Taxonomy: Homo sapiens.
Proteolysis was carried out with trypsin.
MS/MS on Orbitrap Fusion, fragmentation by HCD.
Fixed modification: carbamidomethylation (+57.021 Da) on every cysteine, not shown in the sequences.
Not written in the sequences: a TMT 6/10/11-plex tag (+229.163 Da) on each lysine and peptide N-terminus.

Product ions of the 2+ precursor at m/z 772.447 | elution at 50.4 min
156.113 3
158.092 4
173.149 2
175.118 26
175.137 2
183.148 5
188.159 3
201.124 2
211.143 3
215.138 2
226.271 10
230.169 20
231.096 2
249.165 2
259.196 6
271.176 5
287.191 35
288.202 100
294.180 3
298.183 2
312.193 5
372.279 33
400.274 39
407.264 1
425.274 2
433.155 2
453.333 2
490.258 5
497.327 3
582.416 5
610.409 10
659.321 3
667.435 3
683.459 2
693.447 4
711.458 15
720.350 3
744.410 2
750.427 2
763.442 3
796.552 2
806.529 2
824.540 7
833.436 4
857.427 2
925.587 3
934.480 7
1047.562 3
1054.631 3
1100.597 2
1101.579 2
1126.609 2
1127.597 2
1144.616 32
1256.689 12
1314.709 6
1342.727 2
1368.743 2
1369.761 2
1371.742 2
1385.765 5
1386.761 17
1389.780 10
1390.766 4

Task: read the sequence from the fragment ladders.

Precursor m/z = 772.447, charge = 2+, neutral mass = 1542.879 Da.

y ions, from the C-terminus, starting at water plus a proton (19.018):
y1 175.118: +156.100 = R
y2 288.202: +113.084 = L/I
y4 490.258: +202.056 = tentatively D + S, order unknown
y6 720.350: +230.092 = tentatively E + T, or M + V, order unknown
y7 833.436: +113.086 = L/I
y8 934.480: +101.044 = T
y9 1047.562: +113.082 = L/I
y10 1144.616: +97.054 = P
What remains between the final y ion and the whole peptide (MH+)? 399.27 = tentatively A + V, or G + L/I, after taking off the terminal +229.16, order unknown

For the b series, read from the N-terminus and start from a proton (1.007):
b1 287.191: +286.184 = G with the terminal +229.16
b2 400.274: +113.083 = L/I
b3 497.327: +97.053 = P
b4 610.409: +113.082 = L/I
b5 711.458: +101.049 = T
b6 824.540: +113.082 = L/I
b7 925.587: +101.047 = T
b8 1054.631: +129.044 = E
b10 1256.689: +202.058 = tentatively A + M, or D + S, order unknown
b11 1369.761: +113.072 = L/I
From the end of the b ladder to the whole peptide (MH+, less water): 156.12 = R

These singly charged ions give only part of the sequence: GLPLTLTE[202.058 Da]LR. Each L may be isoleucine.

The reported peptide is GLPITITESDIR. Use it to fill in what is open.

The gap of 202.058 is SD, calculated 202.059.
Total: 1542.882 Da calculated, 1542.879 Da from the precursor.

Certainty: confident, 99%
Explained peaks:
175.118,y1+
288.202,y2+
490.258,y4+
720.350,y6+
833.436,y7+
934.480,y8+
1047.562,y9+
1144.616,y10+
287.191,b1+
400.274,b2+
497.327,b3+
610.409,b4+
711.458,b5+
824.540,b6+
925.587,b7+
1054.631,b8+
1256.689,b10+
1369.761,b11+
158.092,y1-NH3+
271.176,y2-NH3+
1126.609,y10-H2O+
1127.597,y10-NH3+
693.447,b5-H2O+
806.529,b6-H2O+
259.196,a1+
372.279,a2+
582.416,a4+
683.459,a5+
796.552,a6+
763.442,prec-H2O++
183.148,internal LP-CO
211.143,internal LP
215.138,internal IT
231.096,internal TE
294.180,internal PIT-H2O
312.193,internal PIT
425.274,internal LPIT
433.155,internal TESD
230.169,intact tag